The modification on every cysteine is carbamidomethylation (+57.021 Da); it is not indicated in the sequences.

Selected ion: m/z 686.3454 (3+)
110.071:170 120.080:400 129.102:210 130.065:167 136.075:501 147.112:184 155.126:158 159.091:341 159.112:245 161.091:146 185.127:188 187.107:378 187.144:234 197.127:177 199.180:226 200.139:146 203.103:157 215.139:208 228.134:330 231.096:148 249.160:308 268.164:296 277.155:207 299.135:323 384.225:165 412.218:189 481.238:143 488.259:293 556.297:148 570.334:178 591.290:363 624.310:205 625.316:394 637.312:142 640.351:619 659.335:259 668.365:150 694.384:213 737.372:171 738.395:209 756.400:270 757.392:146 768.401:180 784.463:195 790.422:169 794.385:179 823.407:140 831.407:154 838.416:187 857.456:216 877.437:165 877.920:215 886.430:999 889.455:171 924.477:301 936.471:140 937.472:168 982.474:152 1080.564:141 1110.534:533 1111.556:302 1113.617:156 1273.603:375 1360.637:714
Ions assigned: 110.071 [H immonium], 120.080 [F immonium], 136.075 [Y immonium], 155.126 [y1], 159.091 [W immonium], 159.112 [a2], 187.107 [b2], 197.127 [internal-VP], 200.139 [internal-NL-CO], 228.134 [internal-NL], 268.164 [b3-H2O], 299.135 [internal-PSN], 412.218 [internal-PSNL], 488.259 [y4], 591.290 [y15^3], 624.310 [y16^3], 625.316 [y5], 637.312 [y10^2], 737.372 [y12^2], 738.395 [y6], 794.385 [y13^2], 877.920 [y15-NH3^2], 886.430 [y15^2], 924.477 [y7], 1110.534 [y9], 1273.603 [y10], 1360.637 [y11]
Ranked matches: {"VSVPSNLSYGEWLHGFEK[Label:13C(6)15N(2)]": "99%"}
Precursor error: -0.1 ppm
Explained intensity: 54%
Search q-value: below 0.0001
Protein's organism: Homo sapiens
Neutral mass: 2056.014 Da
Order taken from the database: V1-S2, P4-S5, G10-E11, G15-E17

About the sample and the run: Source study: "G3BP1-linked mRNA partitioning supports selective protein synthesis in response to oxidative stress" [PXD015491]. organism=Homo sapiens. Recorded for this sample: strain: PC-3; material: cells; extract: streptavidin pull-down of APEX-biotinylated proteins; silac mix: light empty-vector APEX control and heavy APEX-G3BP1. Peptides were generated by digestion with trypsin. How were the spectra acquired? On Orbitrap Fusion Lumos, using HCD.